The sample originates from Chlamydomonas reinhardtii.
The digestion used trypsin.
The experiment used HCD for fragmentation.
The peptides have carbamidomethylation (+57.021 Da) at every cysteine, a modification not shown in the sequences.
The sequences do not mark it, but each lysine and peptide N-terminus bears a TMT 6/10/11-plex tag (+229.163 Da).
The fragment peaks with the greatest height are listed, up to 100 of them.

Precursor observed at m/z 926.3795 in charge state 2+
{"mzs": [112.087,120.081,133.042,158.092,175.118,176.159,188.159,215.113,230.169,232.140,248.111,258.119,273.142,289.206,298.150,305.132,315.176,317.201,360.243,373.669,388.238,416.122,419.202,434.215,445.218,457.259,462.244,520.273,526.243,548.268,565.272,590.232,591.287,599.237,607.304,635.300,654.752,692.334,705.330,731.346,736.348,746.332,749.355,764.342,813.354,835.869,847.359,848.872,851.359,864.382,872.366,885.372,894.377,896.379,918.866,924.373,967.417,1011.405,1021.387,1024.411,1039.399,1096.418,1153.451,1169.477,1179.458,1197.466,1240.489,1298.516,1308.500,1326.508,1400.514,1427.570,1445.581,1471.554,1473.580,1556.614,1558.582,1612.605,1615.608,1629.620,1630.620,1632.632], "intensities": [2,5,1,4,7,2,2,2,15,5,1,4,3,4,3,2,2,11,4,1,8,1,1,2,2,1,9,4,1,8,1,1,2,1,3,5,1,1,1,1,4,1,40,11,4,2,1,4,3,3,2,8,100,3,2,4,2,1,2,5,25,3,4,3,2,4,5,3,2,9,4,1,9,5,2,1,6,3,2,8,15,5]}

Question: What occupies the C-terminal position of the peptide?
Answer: Arginine, i.e. R.

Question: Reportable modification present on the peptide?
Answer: Yes, this peptide has oxidation on M12.

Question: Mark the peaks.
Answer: 112.087 [R-NH3 immonium] | 120.081 [F immonium] | 133.042 [C(cam) immonium] | 158.092 [y1-NH3+] | 175.118 [y1+] | 215.113 [y2-NH3+] | 230.169 [cleaved tag] | 232.140 [y2+] | 289.206 [a1+] | 315.176 [y3-CH4SO+] | 317.201 [b1+] | 360.243 [a2+] | 388.238 [b2+] | 462.244 [y4-CH4SO+] | 520.273 [a3+] | 526.243 [y4+] | 548.268 [b3+] | 591.287 [y5-CH4SO+] | 607.304 [a4+] | 635.300 [b4+] | 692.334 [y6-CH4SO+] | 736.348 [a5+] | 746.332 [b5-H2O+] | 749.355 [y7-CH4SO+] | 764.342 [b5+] | 813.354 [y7+] | 864.382 [y8-CH4SO+] | 894.377 [p-CH4SO++] | 896.379 [a6+] | 924.373 [b6+] | 1011.405 [a7+] | 1021.387 [b7-H2O+] | 1024.411 [y9-CH4SO+] | 1039.399 [b7+] | 1096.418 [b8+] | 1153.451 [y10-CH4SO+] | 1169.477 [a9+] | 1179.458 [b9-H2O+] | 1197.466 [b9+] | 1240.489 [y11-CH4SO+] | 1298.516 [a10+] | 1308.500 [b10-H2O+] | 1326.508 [b10+] | 1400.514 [y12-CH4SO+] | 1445.581 [a11+] | 1471.554 [y13-CH4SO+] | 1473.580 [b11+] | 1556.614 [b12-CH4SO+]

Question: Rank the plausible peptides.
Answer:
#1 SACSECDGTEFM(+15.99)GR, 99%

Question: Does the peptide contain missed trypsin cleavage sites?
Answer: No.

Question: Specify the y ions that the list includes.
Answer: y1, y2, y4 and y7.